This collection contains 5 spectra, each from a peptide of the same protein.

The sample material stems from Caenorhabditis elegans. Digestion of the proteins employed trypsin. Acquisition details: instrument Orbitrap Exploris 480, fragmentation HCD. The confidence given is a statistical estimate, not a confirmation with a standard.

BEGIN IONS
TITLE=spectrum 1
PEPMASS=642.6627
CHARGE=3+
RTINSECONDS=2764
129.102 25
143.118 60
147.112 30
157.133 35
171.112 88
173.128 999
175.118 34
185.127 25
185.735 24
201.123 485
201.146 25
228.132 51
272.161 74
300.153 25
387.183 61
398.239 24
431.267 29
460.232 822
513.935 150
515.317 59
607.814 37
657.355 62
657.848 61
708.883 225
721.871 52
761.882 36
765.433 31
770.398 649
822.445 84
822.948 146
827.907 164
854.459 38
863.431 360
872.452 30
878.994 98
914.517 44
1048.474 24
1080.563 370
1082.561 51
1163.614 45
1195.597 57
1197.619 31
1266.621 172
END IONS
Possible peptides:
  SLADPEVQEILRDPGMR, very high
Fragment annotation:
* 157.133 = LA-CO internal
* 173.128 = a2+
* 175.118 = y1+
* 185.127 = LA internal
* 201.123 = b2+
* 228.132 = VQ internal
* 272.161 = b3+
* 300.153 = LAD internal
* 387.183 = b4+
* 460.232 = y4+
* 607.814 = y10++
* 657.355 = y11++
* 721.871 = y12++
* 761.882 = y13-NH3++
* 770.398 = y13++
* 827.907 = y14++
* 863.431 = y15++
* 1195.597 = b11+
* 1197.619 = y10-NH3+

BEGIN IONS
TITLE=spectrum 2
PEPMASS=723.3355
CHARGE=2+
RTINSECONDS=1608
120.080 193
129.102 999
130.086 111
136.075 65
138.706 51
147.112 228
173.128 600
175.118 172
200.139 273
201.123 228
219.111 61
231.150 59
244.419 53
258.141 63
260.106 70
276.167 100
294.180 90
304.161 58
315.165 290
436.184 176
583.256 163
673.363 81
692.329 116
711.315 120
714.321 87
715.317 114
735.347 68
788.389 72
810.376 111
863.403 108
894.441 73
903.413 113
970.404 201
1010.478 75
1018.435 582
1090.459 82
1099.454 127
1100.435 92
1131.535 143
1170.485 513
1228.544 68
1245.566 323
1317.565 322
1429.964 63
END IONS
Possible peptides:
  KFAEC[Carbamidomethyl]VQFC[Carbamidomethyl]EK, high
Fragment annotation:
* 120.080 = imm. F
* 129.102 = y1-H2O+
* 130.086 = y1-NH3+
* 147.112 = y1+
* 258.141 = y2-H2O+
* 276.167 = b2+
* 436.184 = y3+
* 583.256 = y4+
* 711.315 = y5+
* 714.321 = precursor-H2O++
* 735.347 = b6+
* 810.376 = y6+
* 863.403 = b7+
* 970.404 = y7+
* 1010.478 = b8+
* 1099.454 = y8+
* 1170.485 = b9+
* 1317.565 = y10+

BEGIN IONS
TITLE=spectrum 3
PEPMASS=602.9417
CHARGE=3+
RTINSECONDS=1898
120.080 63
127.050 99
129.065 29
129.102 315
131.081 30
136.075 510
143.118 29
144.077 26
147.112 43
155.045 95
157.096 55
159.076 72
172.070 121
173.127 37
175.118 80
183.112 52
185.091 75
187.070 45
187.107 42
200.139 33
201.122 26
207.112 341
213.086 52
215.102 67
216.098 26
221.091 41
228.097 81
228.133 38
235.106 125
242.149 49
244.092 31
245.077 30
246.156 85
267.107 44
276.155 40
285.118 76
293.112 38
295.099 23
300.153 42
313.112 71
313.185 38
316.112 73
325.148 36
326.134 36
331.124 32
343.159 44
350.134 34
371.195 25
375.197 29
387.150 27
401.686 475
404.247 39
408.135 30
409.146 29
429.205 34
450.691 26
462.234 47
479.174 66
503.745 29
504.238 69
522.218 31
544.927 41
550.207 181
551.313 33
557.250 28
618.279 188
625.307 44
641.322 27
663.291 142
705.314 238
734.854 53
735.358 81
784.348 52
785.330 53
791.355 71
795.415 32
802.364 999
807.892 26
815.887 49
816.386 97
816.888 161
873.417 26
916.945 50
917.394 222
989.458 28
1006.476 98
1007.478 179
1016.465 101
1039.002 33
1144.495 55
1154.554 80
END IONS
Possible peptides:
  AYEDALQVDPSNEEAR, very high
Fragment annotation:
* 136.075 = imm. Y
* 157.096 = PS-CO internal
* 159.076 = DA-CO internal
* 175.118 = y1+
* 185.091 = PS internal
* 187.070 = DA internal
* 187.107 = VD-CO internal
* 200.139 = QV-CO internal
* 207.112 = a2+
* 213.086 = DP internal
* 215.102 = VD internal
* 216.098 = NE-CO internal
* 228.133 = QV internal
* 235.106 = b2+
* 242.149 = LQ internal
* 244.092 = NE internal
* 245.077 = ED internal
* 246.156 = y2+
* 293.112 = YE internal
* 300.153 = DAL internal
* 313.112 = SNE-H2O internal
* 313.185 = ALQ internal
* 316.112 = EDA internal
* 331.124 = SNE internal
* 343.159 = QVD internal
* 375.197 = y3+
* 401.686 = y7++
* 408.135 = YED internal
* 450.691 = y8-NH3++
* 479.174 = b4+
* 504.238 = y4+
* 522.218 = a5+
* 550.207 = b5+
* 618.279 = y5+
* 663.291 = b6+
* 705.314 = y6+
* 784.348 = y7-H2O+
* 785.330 = y7-NH3+
* 791.355 = b7+
* 802.364 = y7+
* 917.394 = y8+
* 1016.465 = y9+

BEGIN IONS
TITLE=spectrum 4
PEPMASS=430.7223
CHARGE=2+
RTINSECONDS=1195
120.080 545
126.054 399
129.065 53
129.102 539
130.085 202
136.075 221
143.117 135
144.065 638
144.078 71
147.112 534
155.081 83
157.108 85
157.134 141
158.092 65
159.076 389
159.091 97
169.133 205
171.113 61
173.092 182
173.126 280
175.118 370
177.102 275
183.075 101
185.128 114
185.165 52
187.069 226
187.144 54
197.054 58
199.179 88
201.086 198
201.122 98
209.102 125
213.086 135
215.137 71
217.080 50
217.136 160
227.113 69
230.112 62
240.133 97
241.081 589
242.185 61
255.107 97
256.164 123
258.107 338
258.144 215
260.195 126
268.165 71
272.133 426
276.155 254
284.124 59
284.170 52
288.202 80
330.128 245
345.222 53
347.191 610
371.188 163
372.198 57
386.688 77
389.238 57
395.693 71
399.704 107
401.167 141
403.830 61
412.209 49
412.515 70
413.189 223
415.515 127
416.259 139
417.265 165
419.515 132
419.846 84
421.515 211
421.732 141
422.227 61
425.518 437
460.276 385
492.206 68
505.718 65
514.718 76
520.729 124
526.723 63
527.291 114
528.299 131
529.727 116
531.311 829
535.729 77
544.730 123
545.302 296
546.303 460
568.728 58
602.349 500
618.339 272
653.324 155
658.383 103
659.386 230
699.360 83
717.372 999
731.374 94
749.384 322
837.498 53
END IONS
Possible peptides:
  [Acetyl]-TDAAIAEK, very high
Fragment annotation:
* 129.102 = y1-H2O+
* 130.085 = y1-NH3+
* 144.065 = b1+
* 147.112 = y1+
* 241.081 = b2-H2O+
* 256.164 = AAI internal
* 258.107 = DAA internal
* 258.144 = y2-H2O+
* 276.155 = y2+
* 330.128 = b3+
* 347.191 = y3+
* 371.188 = DAAI internal
* 401.167 = b4+
* 460.276 = y4+
* 531.311 = y5+
* 602.349 = y6+
* 699.360 = y7-H2O+
* 717.372 = y7+

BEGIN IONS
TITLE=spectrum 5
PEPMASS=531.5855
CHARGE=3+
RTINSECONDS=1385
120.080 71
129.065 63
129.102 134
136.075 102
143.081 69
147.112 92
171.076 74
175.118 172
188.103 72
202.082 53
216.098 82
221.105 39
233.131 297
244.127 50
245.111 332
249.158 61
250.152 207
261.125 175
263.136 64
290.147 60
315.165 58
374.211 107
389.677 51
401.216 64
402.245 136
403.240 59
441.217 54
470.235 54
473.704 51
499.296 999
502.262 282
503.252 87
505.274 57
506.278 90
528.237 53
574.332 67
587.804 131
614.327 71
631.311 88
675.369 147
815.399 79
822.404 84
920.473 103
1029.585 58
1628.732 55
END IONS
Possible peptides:
  M[Oxidation]ILEQM[Oxidation]SNDPGAVR, very high
Fragment annotation:
* 129.065 = GA internal
* 175.118 = y1+
* 202.082 = SN internal
* 233.131 = a2+
* 250.152 = y5++
* 261.125 = b2+
* 374.211 = b3+
* 402.245 = y4+
* 499.296 = y5+
* 503.252 = b4+
* 614.327 = y6+
* 631.311 = b5+
* 815.399 = y8+

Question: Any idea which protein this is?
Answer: Stress-induced-phosphoprotein 1 (sti-1, O16259).

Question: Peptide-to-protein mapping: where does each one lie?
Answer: TDAAIAEK (2-9), KFAECVQFCEK (54-64), AYEDALQVDPSNEEAR (230-245), SLADPEVQEILRDPGMR (266-282), MILEQMSNDPGAVR (283-296).

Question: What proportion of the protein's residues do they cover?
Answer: The peptides cover 66 of the 320 residues, i.e. 21%.